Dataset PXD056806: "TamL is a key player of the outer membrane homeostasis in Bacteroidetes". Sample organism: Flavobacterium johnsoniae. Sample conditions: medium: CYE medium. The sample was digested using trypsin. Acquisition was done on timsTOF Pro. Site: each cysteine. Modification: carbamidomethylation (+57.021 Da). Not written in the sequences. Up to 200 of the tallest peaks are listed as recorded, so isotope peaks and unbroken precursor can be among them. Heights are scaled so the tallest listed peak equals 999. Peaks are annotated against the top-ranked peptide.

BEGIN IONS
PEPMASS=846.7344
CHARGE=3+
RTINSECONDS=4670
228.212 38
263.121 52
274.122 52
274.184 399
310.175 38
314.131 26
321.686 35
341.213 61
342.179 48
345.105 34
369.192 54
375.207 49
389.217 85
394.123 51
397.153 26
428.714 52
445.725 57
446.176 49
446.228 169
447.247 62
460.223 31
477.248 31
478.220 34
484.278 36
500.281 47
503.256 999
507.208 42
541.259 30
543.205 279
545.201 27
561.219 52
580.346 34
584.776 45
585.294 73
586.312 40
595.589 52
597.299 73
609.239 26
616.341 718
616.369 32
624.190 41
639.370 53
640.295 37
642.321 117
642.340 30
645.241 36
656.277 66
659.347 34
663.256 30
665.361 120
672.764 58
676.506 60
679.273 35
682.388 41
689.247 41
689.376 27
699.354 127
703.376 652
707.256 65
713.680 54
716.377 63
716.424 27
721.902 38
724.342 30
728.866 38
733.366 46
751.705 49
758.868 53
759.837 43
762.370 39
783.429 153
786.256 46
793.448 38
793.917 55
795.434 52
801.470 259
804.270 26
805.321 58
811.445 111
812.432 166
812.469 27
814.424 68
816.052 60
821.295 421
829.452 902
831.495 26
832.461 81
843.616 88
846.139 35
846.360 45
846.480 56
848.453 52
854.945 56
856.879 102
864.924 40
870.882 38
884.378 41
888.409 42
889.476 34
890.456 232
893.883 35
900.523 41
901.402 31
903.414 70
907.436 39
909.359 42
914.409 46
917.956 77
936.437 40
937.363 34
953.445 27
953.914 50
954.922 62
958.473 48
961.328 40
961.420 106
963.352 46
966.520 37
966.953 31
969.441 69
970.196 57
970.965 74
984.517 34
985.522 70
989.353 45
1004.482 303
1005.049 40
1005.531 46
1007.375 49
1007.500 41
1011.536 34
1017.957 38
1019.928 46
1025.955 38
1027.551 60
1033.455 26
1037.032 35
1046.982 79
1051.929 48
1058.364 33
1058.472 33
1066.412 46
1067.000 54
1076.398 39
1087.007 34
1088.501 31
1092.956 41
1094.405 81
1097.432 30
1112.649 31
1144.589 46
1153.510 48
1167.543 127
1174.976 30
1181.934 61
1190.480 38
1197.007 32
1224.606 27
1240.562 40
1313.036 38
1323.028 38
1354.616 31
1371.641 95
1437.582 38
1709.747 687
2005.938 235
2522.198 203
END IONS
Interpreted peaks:
  274.18 y2 +VR
  389.22 y3 +D
  446.23 y4 +G
  503.26 y5 +G
  616.34 y6 +L
  703.38 y7 +S
  1004.48 y9 +DW
  1167.54 y10 +Y
  1709.75 y15
  1025.96 y19(2+)
  375.21 b4
  659.35 b7 +LNG
  716.38 b8 +G
  829.45 b9 +I
  1027.55 b11 +PT
  1371.64 b14 +DND
  903.41 y16-NH3(2+)
  585.29 b6-NH3
  642.32 b7-NH3
  699.35 b8-NH3
  811.45 b9-H2O
  812.43 b9-NH3
  1354.62 b14-NH3
  342.18 internal GLNG
  345.11 internal DND
  394.12 internal DYD
  543.21 internal PTDND
Likeliest peptide: LGFGLNGGIPTDNDYDWSLGGDVR
Conf.: firm, 99%
Calculated mass: 2537.1823 Da | Mass error: -0.4 ppm | Share of listed intensity explained: 46% | Backbone bonds with an ion: 14 of 23 | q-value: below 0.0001 | Protein match: Outer membrane protein beta-barrel domain-containing protein (SAMN05444388_102608, A0A1M6WKS6) | Observed mass: 2537.181 Da